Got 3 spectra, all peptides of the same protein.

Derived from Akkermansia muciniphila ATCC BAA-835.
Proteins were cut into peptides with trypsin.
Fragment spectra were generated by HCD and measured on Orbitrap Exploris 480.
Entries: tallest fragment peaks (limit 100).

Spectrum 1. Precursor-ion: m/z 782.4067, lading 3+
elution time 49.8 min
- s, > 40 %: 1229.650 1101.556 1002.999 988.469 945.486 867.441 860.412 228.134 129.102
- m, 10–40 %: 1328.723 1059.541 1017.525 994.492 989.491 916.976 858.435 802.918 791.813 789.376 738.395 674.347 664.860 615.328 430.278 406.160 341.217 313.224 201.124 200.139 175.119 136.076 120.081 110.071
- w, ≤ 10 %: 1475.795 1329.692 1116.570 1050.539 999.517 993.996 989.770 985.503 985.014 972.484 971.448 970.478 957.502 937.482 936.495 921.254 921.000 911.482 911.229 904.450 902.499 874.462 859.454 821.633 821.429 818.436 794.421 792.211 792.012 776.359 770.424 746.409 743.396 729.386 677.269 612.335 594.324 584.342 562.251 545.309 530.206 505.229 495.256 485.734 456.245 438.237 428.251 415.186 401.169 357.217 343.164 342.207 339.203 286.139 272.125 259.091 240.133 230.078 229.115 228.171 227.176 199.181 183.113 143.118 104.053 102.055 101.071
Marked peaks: 175.12: y1 +R, 430.28: y4 +GVV, 545.31: y5 +D, 674.35: y6 +E, 789.38: y7 +D, 860.41: y8 +A, 988.47: y9 +Q, 1101.56: y10 +I, 1229.65: y11 +K, 615.33: y11++, 1328.72: y12 +V, 664.86: y12++, 1475.80: y13 +F, 738.40: y13++, 802.92: y14++ +E, 867.44: y15++ +E, 916.98: y16++ +V, 945.49: y17++ +G, 1003.00: y18++ +D, 1059.54: y19++ +L, 228.13: b3 +GGL, 341.22: b4 +L, 456.25: b5 +D, 612.34: b7 +GV, 743.40: b14++, 971.45: y9-NH3, 485.73: y9-H2O++, 729.39: y13-H2O++, 858.44: y15-H2O++, 994.00: y18-H2O++, 994.49: y18-NH3++, 1050.54: y19-H2O++, 438.24: b5-H2O, 495.26: b6-H2O, 594.32: b7-H2O, 200.14: a3, 313.22: a4, 428.25: a5, 584.34: a7, 199.18: internal LL-CO, 227.18: internal LL, 228.17: internal VK, 259.09: internal EE, 272.13: internal DGV, 286.14: internal LDG, 401.17: internal DGVE, 406.16: internal EEF, 415.19: internal GVEE, 505.23: internal VEEF, 101.07: immonium Q, 102.06: immonium E, 120.08: immonium F
Candidates:
1. GGLLDGVEEFVKIQADEDGVVR, secure, 99%

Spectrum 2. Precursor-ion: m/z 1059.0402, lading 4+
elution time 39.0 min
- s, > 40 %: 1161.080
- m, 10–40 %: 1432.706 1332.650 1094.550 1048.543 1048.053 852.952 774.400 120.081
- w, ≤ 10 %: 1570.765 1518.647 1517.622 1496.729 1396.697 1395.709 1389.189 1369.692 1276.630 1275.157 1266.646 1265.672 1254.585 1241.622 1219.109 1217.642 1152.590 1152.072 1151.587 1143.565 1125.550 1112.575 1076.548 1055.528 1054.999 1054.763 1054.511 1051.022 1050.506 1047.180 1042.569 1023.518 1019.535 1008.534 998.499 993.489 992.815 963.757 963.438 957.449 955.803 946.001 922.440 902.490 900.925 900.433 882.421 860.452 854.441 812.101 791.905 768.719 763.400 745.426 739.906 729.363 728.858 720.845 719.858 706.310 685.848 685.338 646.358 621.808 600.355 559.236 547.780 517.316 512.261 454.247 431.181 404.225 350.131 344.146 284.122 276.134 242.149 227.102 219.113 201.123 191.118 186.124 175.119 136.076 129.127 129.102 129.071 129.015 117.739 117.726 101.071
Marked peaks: 175.12: y1 +R, 1008.53: y9, 1265.67: y11 +EK, 739.91: y13++ +GR, 852.95: y15++ +PE, 902.49: y16++ +V, 946.00: y17++ +S, 1019.54: y18++ +F, 1048.05: y19++ +G, 1112.58: y20++ +E, 1161.08: y21++ +P, 774.40: y21+++, 1217.64: y22++ +L, 812.10: y22+++, 1275.16: y23++ +D, 1332.65: y24++ +D, 1389.19: y25++ +L, 1432.71: y26++ +S, 1496.73: y27++ +Q, 1047.18: y28+++ +F, 219.11: b2 +FA, 276.13: b3 +G, 404.23: b4 +K, 517.32: b5 +I, 646.36: b6 +E, 745.43: b7 +V, 860.45: b8 +D, 1023.52: b9 +Y, 512.26: b9++, 1094.55: b10 +A, 547.78: b10++, 1241.62: b11 +F, 1369.69: b12 +Q, 685.34: b12++, 728.86: b13++ +S, 900.43: b16++ +LDD, 1152.07: y21-H2O++, 1152.59: y21-NH3++, 1266.65: y23-NH3++, 1076.55: b10-H2O, 719.86: b13-H2O++, 191.12: a2, 1054.51: p-H2O++++, 1054.76: p-NH3++++, 186.12: internal GK, 201.12: internal SL, 227.10: internal PE, 284.12: internal PEG, 344.15: internal EVD, 431.18: internal SLDD, 101.07: immonium Q, 120.08: immonium F, 136.08: immonium Y, 729.36: b13++ isotope
Candidates:
1. FAGKIEVDYAFQSLDDLPEGFSVPEGREKPWGTAHALR, probable, 90%

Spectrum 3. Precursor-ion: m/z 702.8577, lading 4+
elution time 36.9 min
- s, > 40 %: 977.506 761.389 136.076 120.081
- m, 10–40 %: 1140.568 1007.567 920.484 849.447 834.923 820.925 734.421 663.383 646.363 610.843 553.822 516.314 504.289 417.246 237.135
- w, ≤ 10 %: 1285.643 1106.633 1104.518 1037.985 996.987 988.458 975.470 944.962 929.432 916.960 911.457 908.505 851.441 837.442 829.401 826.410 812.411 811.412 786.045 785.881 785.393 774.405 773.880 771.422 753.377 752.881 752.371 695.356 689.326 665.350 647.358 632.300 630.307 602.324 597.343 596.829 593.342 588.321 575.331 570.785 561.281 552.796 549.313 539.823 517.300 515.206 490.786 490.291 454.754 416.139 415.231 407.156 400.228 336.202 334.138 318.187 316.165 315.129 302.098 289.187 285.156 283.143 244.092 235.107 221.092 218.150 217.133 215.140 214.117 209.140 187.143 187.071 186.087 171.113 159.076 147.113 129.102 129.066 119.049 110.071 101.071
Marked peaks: 147.11: y1 +K, 218.15: y2 +A, 289.19: y3 +A, 417.25: y4 +Q, 516.31: y5 +V, 663.38: y6 +F, 734.42: y7 +A, 849.45: y8 +D, 920.48: y9 +A, 977.51: y10 +G, 1140.57: y11 +Y, 570.79: y11++, 237.14: b2 +HV, 336.20: b3 +V, 593.34: b5 +KE, 908.51: b8 +PFA, 454.75: b8++, 1007.57: b9 +V, 504.29: b9++, 1106.63: b10 +V, 553.82: b10++, 610.84: b11++ +N, 646.36: b12++ +A, 761.39: b14++ +DD, 834.92: b15++ +F, 944.96: b17++ +YG, 630.31: b17+++, 129.10: y1-H2O, 575.33: b5-H2O, 602.32: b11-NH3++, 695.36: b13-NH3++, 752.88: b14-NH3++, 826.41: b15-NH3++, 209.14: a2, 129.07: internal GA, 159.08: internal AD-CO, 171.11: internal AV, 186.09: internal NA, 187.07: internal AD, 214.12: internal VN, 221.09: internal YG, 244.09: internal GAD, 285.16: internal VNA, 302.10: internal ADD, 315.13: internal GADA, 316.17: internal PFA, 334.14: internal DAF, 407.16: internal YGAD, 415.23: internal PFAV, 416.14: internal NADD, 101.07: immonium Q, 110.07: immonium H, 120.08: immonium F, 136.08: immonium Y, 753.38: b14-NH3++ isotope
Candidates:
1. HVVKEPFAVVNADDFYGADAFVQAAK, secure, 99%

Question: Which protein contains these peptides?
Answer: Nucleotidyl transferase domain-containing protein (Amuc_0031, B2UL89).

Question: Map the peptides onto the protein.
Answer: FAGKIEVDYAFQSLDDLPEGFSVPEGREKPWGTAHALR (57-94), HVVKEPFAVVNADDFYGADAFVQAAK (98-123), GGLLDGVEEFVKIQADEDGVVR (163-184).

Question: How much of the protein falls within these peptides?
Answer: The protein has 291 residues and they cover 86 of them (30%).